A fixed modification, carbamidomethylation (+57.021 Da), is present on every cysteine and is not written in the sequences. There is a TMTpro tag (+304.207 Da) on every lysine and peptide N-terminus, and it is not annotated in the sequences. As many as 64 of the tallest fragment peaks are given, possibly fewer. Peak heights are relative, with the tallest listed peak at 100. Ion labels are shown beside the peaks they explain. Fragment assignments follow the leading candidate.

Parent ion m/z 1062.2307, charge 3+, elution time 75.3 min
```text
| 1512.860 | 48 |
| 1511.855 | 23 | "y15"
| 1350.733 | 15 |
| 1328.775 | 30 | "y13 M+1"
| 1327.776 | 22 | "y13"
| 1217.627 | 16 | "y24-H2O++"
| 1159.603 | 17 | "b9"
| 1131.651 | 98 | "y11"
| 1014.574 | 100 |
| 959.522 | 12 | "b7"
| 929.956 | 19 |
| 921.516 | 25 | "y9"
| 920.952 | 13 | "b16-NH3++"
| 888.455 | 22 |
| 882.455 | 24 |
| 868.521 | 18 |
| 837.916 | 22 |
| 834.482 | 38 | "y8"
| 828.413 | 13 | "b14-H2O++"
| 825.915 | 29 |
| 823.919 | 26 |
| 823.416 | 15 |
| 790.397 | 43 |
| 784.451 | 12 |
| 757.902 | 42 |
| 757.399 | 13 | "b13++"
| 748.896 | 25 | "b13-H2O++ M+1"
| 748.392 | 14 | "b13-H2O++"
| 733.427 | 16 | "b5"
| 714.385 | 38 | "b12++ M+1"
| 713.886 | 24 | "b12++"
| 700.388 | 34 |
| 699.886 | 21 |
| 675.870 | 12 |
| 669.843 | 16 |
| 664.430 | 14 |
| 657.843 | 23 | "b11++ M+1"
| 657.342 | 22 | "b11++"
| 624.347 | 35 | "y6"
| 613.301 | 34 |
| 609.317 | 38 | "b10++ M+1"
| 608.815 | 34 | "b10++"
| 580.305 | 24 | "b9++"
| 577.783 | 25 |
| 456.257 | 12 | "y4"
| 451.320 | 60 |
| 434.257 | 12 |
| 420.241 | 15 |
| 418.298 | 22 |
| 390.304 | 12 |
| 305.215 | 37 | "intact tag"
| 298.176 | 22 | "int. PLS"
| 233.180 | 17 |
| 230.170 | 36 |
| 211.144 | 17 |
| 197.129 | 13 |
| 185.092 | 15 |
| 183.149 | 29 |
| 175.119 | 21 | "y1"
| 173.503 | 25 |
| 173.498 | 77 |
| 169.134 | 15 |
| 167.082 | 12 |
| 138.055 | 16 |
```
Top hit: RGSGAPEAEGPLSCPSPVPISPLPAPSPR
Estimated probability: 99%
PTMs: only the fixed ones; Formula: C133[13C]7H227N37[15N]2O43S; Error: +1.0 ppm; Backbone bonds with an ion: 15 of 28; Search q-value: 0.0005; Residues whose order the peaks leave open: R1-A5, P6-E7, A8-E9, P15-S16, P17-V18, P19-I20, P22-L23, P24-A25, P26-P28

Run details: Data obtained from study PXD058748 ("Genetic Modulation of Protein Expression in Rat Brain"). The sample analysed here came from Rattus norvegicus. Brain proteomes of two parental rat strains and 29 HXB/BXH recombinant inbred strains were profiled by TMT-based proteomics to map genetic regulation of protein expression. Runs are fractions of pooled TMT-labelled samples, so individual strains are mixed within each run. Digestion: trypsin. Precursors were fragmented using HCD; instrument: Orbitrap Fusion.